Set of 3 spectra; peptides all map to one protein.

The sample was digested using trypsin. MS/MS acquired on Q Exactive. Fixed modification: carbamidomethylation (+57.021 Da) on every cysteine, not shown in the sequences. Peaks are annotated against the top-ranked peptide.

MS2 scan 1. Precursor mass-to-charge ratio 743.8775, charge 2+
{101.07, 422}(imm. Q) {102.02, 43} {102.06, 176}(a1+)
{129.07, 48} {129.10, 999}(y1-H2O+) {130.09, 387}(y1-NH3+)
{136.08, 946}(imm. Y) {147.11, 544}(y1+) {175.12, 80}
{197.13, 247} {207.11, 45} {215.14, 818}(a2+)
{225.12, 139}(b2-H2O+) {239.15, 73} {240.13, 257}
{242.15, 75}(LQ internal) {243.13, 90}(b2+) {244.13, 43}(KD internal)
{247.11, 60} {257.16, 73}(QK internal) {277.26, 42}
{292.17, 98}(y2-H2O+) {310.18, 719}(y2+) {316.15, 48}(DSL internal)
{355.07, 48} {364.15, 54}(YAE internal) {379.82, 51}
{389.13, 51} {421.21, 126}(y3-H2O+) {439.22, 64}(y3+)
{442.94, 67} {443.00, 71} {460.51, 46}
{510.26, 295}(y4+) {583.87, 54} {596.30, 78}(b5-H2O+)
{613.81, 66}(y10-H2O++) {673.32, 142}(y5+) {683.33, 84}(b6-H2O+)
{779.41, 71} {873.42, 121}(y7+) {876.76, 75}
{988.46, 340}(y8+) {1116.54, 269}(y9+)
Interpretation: ELQKDSLYAEYK [high]

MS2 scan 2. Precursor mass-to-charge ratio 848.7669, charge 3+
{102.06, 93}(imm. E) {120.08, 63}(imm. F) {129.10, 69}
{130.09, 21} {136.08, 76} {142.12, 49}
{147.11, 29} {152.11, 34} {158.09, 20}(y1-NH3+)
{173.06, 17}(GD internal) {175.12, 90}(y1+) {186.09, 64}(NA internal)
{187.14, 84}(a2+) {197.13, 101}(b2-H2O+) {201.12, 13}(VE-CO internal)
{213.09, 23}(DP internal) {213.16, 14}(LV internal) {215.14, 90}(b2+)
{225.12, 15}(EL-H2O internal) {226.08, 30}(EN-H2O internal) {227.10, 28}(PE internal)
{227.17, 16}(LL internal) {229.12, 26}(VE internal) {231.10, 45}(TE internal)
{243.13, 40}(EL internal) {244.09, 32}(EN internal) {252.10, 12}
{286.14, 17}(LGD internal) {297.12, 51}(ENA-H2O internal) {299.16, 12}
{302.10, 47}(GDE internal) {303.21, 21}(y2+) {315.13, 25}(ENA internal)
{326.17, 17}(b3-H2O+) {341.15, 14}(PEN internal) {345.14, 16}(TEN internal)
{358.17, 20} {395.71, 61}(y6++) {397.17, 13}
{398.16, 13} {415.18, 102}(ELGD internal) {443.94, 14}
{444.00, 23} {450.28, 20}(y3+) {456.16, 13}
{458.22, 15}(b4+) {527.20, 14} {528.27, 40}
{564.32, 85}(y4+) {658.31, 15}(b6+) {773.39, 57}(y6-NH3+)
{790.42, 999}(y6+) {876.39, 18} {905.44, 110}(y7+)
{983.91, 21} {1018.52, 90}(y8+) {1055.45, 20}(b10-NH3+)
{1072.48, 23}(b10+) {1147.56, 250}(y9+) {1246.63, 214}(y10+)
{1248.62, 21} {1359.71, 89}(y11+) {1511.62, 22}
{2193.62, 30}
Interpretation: LTENAELGDELLVELDPENFKR [high]

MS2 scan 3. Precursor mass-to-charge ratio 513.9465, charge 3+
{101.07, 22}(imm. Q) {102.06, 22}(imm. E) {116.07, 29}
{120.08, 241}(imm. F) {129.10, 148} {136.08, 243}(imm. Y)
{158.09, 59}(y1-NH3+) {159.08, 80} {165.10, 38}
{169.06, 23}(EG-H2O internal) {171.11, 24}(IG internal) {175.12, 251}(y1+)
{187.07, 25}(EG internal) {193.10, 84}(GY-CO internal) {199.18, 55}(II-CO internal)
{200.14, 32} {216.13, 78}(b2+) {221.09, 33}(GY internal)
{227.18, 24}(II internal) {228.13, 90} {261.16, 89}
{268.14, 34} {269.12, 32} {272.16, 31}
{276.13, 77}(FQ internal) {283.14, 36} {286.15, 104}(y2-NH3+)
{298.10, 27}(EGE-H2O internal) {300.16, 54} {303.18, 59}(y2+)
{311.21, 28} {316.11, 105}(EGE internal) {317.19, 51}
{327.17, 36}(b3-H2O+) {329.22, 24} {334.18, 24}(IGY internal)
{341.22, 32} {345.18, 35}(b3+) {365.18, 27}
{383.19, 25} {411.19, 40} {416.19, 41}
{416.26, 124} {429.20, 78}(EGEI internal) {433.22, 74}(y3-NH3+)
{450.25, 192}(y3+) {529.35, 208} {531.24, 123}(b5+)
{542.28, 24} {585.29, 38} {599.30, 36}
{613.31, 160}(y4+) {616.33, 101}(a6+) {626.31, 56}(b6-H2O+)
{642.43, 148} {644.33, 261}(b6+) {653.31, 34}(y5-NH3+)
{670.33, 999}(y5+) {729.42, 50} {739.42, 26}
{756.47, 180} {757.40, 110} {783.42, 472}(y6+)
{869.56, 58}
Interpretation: SKEGEIIIGYFQR [high]
Looks chimeric with: SALNLLVAAR [z=2] - b2+ 159.08, b3+ 272.16, y3+ 317.19, y4+ 416.26, y5+ 529.35, y6+ 642.43, y7+ 756.47, y8+ 869.56

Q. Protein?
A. Transcription termination/antitermination protein NusA (nusA, A0A0B7GWF1, Treponema phagedenis).

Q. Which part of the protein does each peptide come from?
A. LTENAELGDELLVELDPENFKR (81-102), ELQKDSLYAEYK (118-129), SKEGEIIIGYFQR (130-142).

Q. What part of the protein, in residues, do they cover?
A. 47 of 488 residues, which is 10%.